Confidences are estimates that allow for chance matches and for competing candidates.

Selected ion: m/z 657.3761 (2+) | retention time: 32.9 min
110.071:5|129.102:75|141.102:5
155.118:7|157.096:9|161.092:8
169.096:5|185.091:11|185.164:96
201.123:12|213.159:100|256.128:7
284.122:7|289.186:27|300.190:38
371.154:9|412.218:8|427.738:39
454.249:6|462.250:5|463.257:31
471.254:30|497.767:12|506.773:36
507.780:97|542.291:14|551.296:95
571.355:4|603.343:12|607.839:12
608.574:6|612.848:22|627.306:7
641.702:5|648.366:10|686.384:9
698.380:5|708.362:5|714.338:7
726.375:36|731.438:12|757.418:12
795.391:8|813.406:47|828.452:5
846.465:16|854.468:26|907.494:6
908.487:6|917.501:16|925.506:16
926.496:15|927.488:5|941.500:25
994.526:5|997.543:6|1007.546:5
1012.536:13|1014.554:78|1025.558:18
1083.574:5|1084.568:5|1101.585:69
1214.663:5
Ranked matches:
  VLSPADKTNVKAA (prob. 99%)
Monoisotopic mass: 1312.7351 Da; Matched intensity: 64%; Bond coverage: 11 of 12; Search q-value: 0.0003; Protein: Hemoglobin subunit alpha (HBA1, P69905); Location: 2-14; Stretches of unproven order: T8-N9
Peak annotations: 161.09 -> y2; 289.19 -> y3; 603.34 -> y6; 731.44 -> y7; 846.47 -> y8; 917.50 -> y9; 1014.55 -> y10; 507.78 -> y10++; 1101.59 -> y11; 551.30 -> y11++; 1214.66 -> y12; 607.84 -> y12++; 213.16 -> b2; 300.19 -> b3; 926.50 -> b9; 1025.56 -> b10; 612.85 -> b12++; 828.45 -> y8-H2O; 1083.57 -> y11-H2O; 1084.57 -> y11-NH3; 542.29 -> y11-H2O++; 908.49 -> b9-H2O; 1007.55 -> b10-H2O; 185.16 -> a2; 648.37 -> precursor-H2O++; 141.10 -> PA-CO internal; 157.10 -> SP-CO internal; 169.10 -> PA internal; 185.09 -> SP internal; 201.12 -> LS internal; 256.13 -> SPA internal; 284.12 -> PAD internal; 371.15 -> SPAD internal; 412.22 -> PADK internal; 627.31 -> PADKTN internal

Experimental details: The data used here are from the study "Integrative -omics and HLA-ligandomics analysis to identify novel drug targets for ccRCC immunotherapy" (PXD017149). organism=Homo sapiens. Conditions of this sample: material: tumor tissue; clinical group: clear cell renal cell carcinoma; extract: HLA class II peptides (Tü39 and L243 immunoprecipitation). Measurement was carried out with no protease digestion. Run on LTQ Orbitrap, fragmented with HCD.